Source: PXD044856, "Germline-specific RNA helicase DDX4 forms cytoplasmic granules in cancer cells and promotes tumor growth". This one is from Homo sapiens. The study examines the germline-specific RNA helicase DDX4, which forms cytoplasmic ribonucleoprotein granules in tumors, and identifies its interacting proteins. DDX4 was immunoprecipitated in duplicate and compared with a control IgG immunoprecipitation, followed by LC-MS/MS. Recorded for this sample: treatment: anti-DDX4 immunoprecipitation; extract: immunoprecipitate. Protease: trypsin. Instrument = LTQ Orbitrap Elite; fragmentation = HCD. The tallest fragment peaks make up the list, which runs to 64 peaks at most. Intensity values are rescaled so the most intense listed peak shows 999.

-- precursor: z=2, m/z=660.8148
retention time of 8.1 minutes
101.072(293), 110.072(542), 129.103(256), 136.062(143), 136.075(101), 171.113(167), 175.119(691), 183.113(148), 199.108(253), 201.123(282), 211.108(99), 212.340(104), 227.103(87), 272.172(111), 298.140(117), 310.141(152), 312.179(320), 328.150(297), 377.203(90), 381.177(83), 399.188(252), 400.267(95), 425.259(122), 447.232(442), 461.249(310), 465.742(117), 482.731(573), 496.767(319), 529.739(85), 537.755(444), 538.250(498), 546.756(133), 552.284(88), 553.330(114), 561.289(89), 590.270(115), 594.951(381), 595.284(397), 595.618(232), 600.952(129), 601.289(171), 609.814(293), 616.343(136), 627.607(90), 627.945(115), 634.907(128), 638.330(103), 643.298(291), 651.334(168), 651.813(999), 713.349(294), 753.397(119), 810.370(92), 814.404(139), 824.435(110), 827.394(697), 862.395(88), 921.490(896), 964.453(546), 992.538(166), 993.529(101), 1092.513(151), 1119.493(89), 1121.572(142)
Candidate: EVQHNC[Carbamidomethyl]QLHR
Estimated confidence: 0.99
Mods: carbamidomethylation on C6
Monoisotopic mass: 1319.6153 Da
Precursor mass error: -0.2 ppm
Backbone bonds with an ion: 7 of 9
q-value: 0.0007
Protein match: PTB domain-containing engulfment adapter protein 1 (GULP1, Q9UBP9)
Residues: 88-97
Organism: Homo sapiens
Residues the ladder does not order: E1-V2, C6-Q7
Peak annotations: precursor-H2O^2 651.81; y6 827.39; y1 175.12; y7^2 482.73; y7 964.45; H immonium 110.07; y8-NH3^2 538.25; y2 312.18; y5 713.35; Q immonium 101.07; a2 201.12; y8 1092.51; y8^2 546.76; y3 425.26; b5-H2O 590.27; b2-H2O 211.11; y6-NH3 810.37